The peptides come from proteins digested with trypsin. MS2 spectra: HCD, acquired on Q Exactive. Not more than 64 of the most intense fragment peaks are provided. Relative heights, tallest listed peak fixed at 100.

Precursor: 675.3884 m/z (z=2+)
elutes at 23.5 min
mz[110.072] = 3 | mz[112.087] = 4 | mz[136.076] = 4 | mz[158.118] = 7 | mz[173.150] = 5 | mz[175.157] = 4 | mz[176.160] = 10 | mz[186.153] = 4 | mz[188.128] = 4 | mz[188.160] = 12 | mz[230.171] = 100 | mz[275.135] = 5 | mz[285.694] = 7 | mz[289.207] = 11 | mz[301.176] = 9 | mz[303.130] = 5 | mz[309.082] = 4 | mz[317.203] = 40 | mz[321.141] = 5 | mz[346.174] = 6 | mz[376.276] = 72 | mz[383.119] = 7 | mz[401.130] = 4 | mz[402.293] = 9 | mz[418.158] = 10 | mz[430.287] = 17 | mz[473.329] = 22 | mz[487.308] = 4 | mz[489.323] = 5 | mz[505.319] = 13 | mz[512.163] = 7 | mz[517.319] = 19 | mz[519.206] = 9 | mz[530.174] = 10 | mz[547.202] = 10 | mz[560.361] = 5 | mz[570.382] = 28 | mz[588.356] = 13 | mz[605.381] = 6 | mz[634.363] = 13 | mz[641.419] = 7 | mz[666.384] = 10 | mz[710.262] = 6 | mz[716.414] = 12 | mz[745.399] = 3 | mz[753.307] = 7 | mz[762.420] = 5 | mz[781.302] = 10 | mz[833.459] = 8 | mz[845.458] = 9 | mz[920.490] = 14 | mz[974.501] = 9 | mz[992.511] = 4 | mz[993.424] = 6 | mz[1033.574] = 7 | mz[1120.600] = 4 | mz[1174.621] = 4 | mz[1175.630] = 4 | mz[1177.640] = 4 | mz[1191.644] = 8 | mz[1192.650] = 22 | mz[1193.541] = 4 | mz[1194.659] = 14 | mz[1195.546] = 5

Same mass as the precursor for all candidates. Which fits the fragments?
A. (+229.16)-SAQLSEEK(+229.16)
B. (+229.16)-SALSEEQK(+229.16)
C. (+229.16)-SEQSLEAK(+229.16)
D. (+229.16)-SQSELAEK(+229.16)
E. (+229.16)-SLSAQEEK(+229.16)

The answer is E.

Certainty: 99%
Peak identities: 230.171 whole tag | 376.276 y1 | 317.203 b1 | 517.319 b3 | 430.287 b2 | 920.490 y6 | 505.319 y2 | 588.356 b4 | 634.363 y3 | 716.414 b5 | 289.207 a1 | 666.384 precursor-H2O++ | 845.458 b6 | 974.501 b7 | 402.293 a2 | 833.459 y5 | 1033.574 y7 | 560.361 a4 | 762.420 y4 | 489.323 a3 | 487.308 y2-H2O | 745.399 y4-NH3